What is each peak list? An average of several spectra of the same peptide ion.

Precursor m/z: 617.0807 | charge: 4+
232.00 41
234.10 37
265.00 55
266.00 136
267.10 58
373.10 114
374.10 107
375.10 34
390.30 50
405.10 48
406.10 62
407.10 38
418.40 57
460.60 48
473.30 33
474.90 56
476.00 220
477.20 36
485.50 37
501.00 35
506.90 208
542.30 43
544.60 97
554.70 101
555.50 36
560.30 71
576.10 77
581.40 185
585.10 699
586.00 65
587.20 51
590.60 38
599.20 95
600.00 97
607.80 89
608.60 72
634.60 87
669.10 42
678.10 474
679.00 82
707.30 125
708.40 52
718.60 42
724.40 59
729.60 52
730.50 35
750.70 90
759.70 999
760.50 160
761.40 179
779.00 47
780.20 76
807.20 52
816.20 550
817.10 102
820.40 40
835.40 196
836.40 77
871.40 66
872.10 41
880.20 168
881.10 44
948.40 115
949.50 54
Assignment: KALC[+57.0215]SFQIYSVPWKGTHTLTK
Match confidence: very high
Bond coverage: 9 of 20
Protein: Cystatin-C (Cst3, P14841)
Stretches of unproven order: K1-C4, P12-T16, H17-K21
Matched peaks: 473.30 [b4], 506.90 [y13+++], 542.30 [b5-H2O], 544.60 [y14+++], 560.30 [b5], 585.10 [y10++], 599.20 [y5], 600.00 [b10++], 634.60 [y11++], 678.10 [y12++], 707.30 [b6], 708.40 [b6 13C], 759.70 [y13++], 816.20 [y14++], 835.40 [b7], 836.40 [b7 13C], 880.20 [y15++], 948.40 [b8], 949.50 [b8 13C]

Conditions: Species sampled: Rattus norvegicus. Peptides were fragmented with CID. Expect fragment mass errors of up to 0.5 m/z.